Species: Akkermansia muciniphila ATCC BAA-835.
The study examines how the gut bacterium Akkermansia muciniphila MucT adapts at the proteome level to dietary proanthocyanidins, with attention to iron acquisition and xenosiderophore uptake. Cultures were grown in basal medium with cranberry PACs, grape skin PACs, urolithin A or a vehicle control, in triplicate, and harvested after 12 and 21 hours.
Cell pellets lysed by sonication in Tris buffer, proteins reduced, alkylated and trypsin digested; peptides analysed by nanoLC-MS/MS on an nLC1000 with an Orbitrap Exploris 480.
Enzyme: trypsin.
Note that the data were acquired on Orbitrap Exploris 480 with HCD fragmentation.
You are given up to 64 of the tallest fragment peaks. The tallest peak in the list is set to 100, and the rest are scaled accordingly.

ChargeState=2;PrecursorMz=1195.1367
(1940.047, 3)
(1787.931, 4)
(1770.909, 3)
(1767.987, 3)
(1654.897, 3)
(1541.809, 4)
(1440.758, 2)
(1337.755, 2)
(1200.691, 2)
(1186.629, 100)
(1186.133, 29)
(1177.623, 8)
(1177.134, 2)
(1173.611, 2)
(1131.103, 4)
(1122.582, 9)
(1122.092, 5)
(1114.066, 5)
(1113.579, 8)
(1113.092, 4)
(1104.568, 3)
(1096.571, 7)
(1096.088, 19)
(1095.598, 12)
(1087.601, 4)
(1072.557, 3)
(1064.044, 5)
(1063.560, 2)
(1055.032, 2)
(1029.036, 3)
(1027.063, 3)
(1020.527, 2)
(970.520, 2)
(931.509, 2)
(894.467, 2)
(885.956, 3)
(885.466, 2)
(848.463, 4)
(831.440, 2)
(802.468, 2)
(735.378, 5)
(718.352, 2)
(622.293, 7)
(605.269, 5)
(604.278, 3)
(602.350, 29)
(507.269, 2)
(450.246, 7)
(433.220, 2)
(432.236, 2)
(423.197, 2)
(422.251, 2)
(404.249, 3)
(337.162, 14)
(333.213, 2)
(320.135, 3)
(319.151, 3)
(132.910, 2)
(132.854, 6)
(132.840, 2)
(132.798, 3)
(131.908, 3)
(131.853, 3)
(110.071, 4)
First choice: QAHIGDIITCHIRESIPTASVK
Certainty: 0.99
Modifications: none; Elemental formula: C103H173N31O32S; Intensity explained: 83%; Bond coverage: 19 of 21; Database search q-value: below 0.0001; From protein: Large ribosomal subunit protein uL14 (rplN, B2UMS9); Observed mass: 2388.259 Da
Fragment matches: 333.213 y3 +SVK, 404.249 y4 +A, 602.350 y6 +PT, 802.468 y8 +SI, 931.509 y9 +E, 1087.601 y10 +R, 1200.691 y11 +I, 1337.755 y12 +H, 1440.758 y13 +C, 1541.809 y14 +T, 1654.897 y15 +I, 1767.987 y16 +I, 1940.047 y18 +GD, 970.520 y18^2+, 1027.063 y19^2+ +I, 1095.598 y20^2+ +H, 1131.103 y21^2+ +A, 337.162 b3 +QAH, 450.246 b4 +I, 507.269 b5 +G, 622.293 b6 +D, 735.378 b7 +I, 848.463 b8 +I, 1787.931 b16, 894.467 b16^2+, 1029.036 b19^2+ +PTA, 1072.557 b20^2+ +S, 1122.092 b21^2+ +V, 1122.582 y21-NH3^2+, 319.151 b3-H2O, 320.135 b3-NH3, 432.236 b4-H2O, 433.220 b4-NH3, 604.278 b6-H2O, 605.269 b6-NH3, 718.352 b7-NH3, 831.440 b8-NH3, 1770.909 b16-NH3, 885.466 b16-H2O^2+, 885.956 b16-NH3^2+, 1020.527 b19-NH3^2+, 1063.560 b20-H2O^2+, 1064.044 b20-NH3^2+, 1113.092 b21-H2O^2+, 1113.579 b21-NH3^2+, 422.251 a4, 1186.133 prec-H2O^2+, 1186.629 prec-NH3^2+, 423.197 int. HIGD, 110.071 H immonium